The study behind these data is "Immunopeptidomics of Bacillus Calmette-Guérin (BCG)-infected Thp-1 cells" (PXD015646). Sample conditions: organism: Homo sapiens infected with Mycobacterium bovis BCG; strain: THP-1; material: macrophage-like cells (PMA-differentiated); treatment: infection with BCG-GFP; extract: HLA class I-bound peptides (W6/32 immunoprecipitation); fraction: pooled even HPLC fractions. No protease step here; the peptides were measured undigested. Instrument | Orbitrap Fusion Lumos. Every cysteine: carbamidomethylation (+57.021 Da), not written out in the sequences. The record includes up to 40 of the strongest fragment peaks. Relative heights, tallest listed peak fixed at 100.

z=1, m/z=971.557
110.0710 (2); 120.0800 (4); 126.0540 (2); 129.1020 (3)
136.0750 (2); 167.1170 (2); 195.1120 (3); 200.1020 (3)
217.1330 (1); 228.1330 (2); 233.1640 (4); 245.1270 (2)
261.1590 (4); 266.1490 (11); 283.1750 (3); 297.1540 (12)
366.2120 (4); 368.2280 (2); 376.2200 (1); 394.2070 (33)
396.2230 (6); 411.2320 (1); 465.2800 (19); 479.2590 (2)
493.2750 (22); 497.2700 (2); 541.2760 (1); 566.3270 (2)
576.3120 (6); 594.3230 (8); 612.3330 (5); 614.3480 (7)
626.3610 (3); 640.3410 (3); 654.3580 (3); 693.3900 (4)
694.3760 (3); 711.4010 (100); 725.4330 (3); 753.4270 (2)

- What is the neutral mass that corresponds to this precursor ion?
  The calculation (m/z − 1.00728) × 1 returns 970.550 Da.

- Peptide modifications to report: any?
  No modification to report.

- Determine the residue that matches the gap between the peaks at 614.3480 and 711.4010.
  gap=97.0530; residue=proline (P); residue mass=97.0528

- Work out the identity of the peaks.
    711.4010 y7
  394.2070 int(PPAQ)
  493.2750 int(PPAQV)
  297.1540 int(PAQ)
  266.1490 int(PPA)
  594.3230 int(PPAQVT)
  614.3480 y6
  396.2230 int(PAQV)
  120.0800 imm(F)
  233.1640 a2
  261.1590 b2
  693.3900 y7-H2O
  654.3580 b6
  725.4330 a7
  694.3760 y7-NH3
  626.3610 a6
  200.1020 int(AQ)
  195.1120 int(PP)
  497.2700 int(PAQVT)
  753.4270 b7
  228.1330 int(QV)
  167.1170 int(PP-CO)

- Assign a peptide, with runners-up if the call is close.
  - FLPPAQVTV: 0.99

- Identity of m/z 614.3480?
  m/z 614.3480: y6, the last 6 residues (PAQVTV), charge 1+.

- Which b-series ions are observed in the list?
  b2, b6 and b7.